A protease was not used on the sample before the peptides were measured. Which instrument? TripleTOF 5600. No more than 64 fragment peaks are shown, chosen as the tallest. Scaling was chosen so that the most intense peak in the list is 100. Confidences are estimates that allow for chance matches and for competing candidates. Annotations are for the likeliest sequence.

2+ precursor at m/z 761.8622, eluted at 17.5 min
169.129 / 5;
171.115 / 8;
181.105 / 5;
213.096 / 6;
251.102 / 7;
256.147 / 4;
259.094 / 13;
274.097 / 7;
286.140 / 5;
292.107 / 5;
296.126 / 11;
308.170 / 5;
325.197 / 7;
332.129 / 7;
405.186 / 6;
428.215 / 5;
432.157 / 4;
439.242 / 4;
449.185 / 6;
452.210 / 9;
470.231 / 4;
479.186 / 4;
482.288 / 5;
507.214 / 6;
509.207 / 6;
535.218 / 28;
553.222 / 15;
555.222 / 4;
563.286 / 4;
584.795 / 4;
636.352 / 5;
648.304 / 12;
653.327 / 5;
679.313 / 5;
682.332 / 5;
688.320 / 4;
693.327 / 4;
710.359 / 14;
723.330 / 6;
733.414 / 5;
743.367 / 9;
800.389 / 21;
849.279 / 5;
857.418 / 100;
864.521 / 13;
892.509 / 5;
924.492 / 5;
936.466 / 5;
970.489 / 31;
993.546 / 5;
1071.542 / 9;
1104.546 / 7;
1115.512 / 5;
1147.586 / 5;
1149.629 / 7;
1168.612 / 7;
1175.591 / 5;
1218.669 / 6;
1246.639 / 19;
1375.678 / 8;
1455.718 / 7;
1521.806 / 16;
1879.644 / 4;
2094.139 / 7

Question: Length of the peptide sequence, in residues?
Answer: A total of 15 residues.

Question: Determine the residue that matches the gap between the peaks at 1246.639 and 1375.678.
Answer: Gap: 129.039 | Match: glutamate (E) | Residue mass: 129.043

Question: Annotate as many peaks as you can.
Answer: 171.115: int(LG) | 259.094: y2-H2O | 325.197: int(PAR) | 535.218: b5-H2O | 553.222: b5 | 584.795: y12(2+) | 648.304: b6-H2O | 679.313: b14-H2O(2+) | 688.320: b14(2+) | 723.330: b7 | 743.367: y7 | 800.389: y8 | 857.418: y9 | 970.489: y10 | 1071.542: y11 | 1104.546: b11 | 1147.586: a12 | 1168.612: y12 | 1175.591: b12 | 1246.639: b13 | 1375.678: b14

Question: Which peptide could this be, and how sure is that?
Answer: (-17.03)-QQDPTLGGPARAAEE (prob. 99%)

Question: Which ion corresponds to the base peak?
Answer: That's y9 at m/z 857.418, in other words the last 9 residues (GGPARAAEE), charge 1+.

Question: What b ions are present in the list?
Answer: b5, b7, b11, b12, b13 and b14.

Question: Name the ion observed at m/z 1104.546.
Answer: At m/z 1104.546 the ion is b11, which denotes the first 11 residues (QQDPTLGGPAR), charge 1+.

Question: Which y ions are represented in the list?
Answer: y7, y8, y9, y10, y11 and y12.